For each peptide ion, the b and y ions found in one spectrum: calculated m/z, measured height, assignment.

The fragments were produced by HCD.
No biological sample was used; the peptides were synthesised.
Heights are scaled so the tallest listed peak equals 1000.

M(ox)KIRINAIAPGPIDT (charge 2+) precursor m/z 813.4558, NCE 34
(235.0925 49) y2
(276.1376 26) b2
(348.1765 18) y3
(389.2217 24) b3
(422.2471 79) b7 2+
(445.2293 384) y4
(478.7891 51) b8 2+
(502.2508 135) y5
(514.3077 96) b9 2+
(545.3228 38) b4
(562.8340 39) b10 2+
(591.3448 72) b11 2+
(599.3035 1000) y6
(639.8712 36) b12 2+
(658.4069 11) b5
(670.3406 227) y7
(696.4132 10) b13 2+
(772.4498 36) b6
(843.4869 91) b7
(956.5710 281) b8
(1027.6082 907) b9
(1124.6609 8) b10
(1181.6824 141) b11
(1237.6899 16) y12
(1350.7739 17) y13

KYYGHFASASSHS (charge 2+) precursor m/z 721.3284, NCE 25
(243.1088 476) y2
(292.1656 129) b2
(330.1408 174) y3
(417.1729 170) y4
(455.2289 139) b3
(465.7068 72) y9 2+
(488.2100 99) y5
(494.2176 42) y10 2+
(512.2504 90) b4
(575.2420 209) y6
(575.7493 494) y11 2+
(646.2791 343) y7
(649.3093 274) b5
(657.2809 803) y12 2+
(668.8071 1000) b12 2+
(793.3475 258) y8
(796.3777 167) b6
(867.4148 192) b7
(930.4064 140) y9
(954.4468 64) b8
(987.4279 301) y10
(1025.4839 91) b9
(1112.5160 92) b10
(1150.4912 327) y11
(1199.5480 343) b11
(1313.5546 138) y12

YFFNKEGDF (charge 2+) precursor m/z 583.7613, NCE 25
(166.0863 136) y1
(281.1132 39) y2
(311.1390 447) b2
(338.1347 8) y3
(415.1976 3) b6 2+
(428.6954 46) y7 2+
(443.7083 1) b7 2+
(458.2074 29) b3
(467.1772 16) y4
(501.2218 37) b8 2+
(502.2296 71) y8 2+
(572.2504 14) b4
(595.2722 112) y5
(700.3453 8) b5
(709.3151 254) y6
(829.3879 24) b6
(856.3835 1000) y7
(886.4094 18) b7
(1001.4363 82) b8
(1003.4520 169) y8

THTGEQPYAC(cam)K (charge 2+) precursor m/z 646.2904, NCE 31
(147.1128 116) y1
(239.1139 1000) b2
(307.1435 360) y2
(340.1616 218) b3
(378.1806 72) y3
(526.2256 95) b5
(595.7666 207) y10 2+
(638.2966 475) y5
(654.2842 97) b6
(952.4193 515) y8
(1053.4669 771) y9

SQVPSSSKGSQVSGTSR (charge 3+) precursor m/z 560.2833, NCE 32
(175.1190 13) y1
(216.0979 537) b2
(262.1510 4) y2
(315.1663 89) b3
(363.1987 3) y3
(412.2191 2) b4
(420.2201 19) y4
(429.7194 4) b9 2+
(473.2354 2) b10 2+
(503.7674 16) y10 2+
(507.2521 59) y5
(537.2647 2) b11 2+
(547.2834 21) y11 2+
(590.7994 65) y12 2+
(606.3206 29) y6
(634.3155 95) y13 2+
(658.8257 2) b14 2+
(673.3151 4) b7
(682.8419 1000) y14 2+
(732.3761 145) y15 2+
(734.3792 16) y7
(821.4112 26) y8
(858.4316 12) b9
(878.4326 123) y9
(945.4636 4) b10
(1006.5276 17) y10
(1093.5596 14) y11
(1180.5917 15) y12
(1267.6237 12) y13

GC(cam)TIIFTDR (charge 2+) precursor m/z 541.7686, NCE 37
(175.1190 407) y1
(218.0594 251) b2
(290.1459 46) y2
(319.1071 160) b3
(326.1767 9) y5 2+
(382.7187 3) y6 2+
(391.1936 158) y3
(432.1911 17) b4
(538.2620 652) y4
(651.3461 1000) y5
(764.4301 338) y6
(865.4778 406) y7

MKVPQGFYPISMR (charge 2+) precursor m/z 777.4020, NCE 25
(175.1190 42) y1
(260.1427 260) b2
(359.2112 520) b3
(393.1915 18) y3
(598.3000 660) y10 2+
(603.3283 56) y5
(647.8343 176) y11 2+
(711.8818 30) y12 2+
(766.3916 39) y6
(913.4600 23) y7
(970.4815 107) y8
(1098.5400 36) y9
(1195.5929 1000) y10
(1294.6613 111) y11

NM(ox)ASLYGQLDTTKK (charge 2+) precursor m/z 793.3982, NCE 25
(147.1128 143) y1
(262.0856 1000) b2
(275.2078 97) y2
(333.1227 478) b3
(376.2554 95) y3
(420.1548 310) b4
(477.3031 257) y4
(533.2388 127) b5
(592.3301 218) y5
(627.3405 60) y11 2+
(662.8590 186) y12 2+
(696.3021 154) b6
(705.4141 196) y6
(736.3767 210) y13 2+
(753.3236 21) b7
(833.4727 95) y7
(881.3822 72) b8
(890.4942 967) y8
(994.4662 52) b9
(1053.5575 994) y9
(1109.4932 94) b10
(1166.6416 410) y10
(1210.5409 36) b11
(1253.6736 694) y11
(1311.5885 22) b12
(1324.7107 685) y12
(1439.6835 24) b13

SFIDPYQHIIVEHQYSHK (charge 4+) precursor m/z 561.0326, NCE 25
(147.1128 36) y1
(235.1077 270) b2
(348.1918 35) b3
(400.1959 15) y6 2+
(463.2187 17) b4
(551.2719 11) b9 2+
(593.6373 1000) y14 3+
(627.3355 48) y10 2+
(631.9796 527) y15 3+
(669.6743 626) y16 3+
(695.8649 69) y11 2+
(759.8942 56) y12 2+
(841.4259 17) y13 2+
(889.9523 225) y14 2+
(947.4658 36) y15 2+

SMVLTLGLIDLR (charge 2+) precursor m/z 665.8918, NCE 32
(175.1190 160) y1
(219.0798 768) b2
(288.2030 333) y2
(318.1482 575) b3
(403.2299 139) y3
(431.2323 69) b4
(516.3140 155) y4
(532.2800 47) b5
(629.3981 124) y5
(645.3640 20) b6
(686.4196 1000) y6
(799.5036 486) y7
(900.5513 837) y8
(1013.6354 575) y9
(1112.7037 213) y10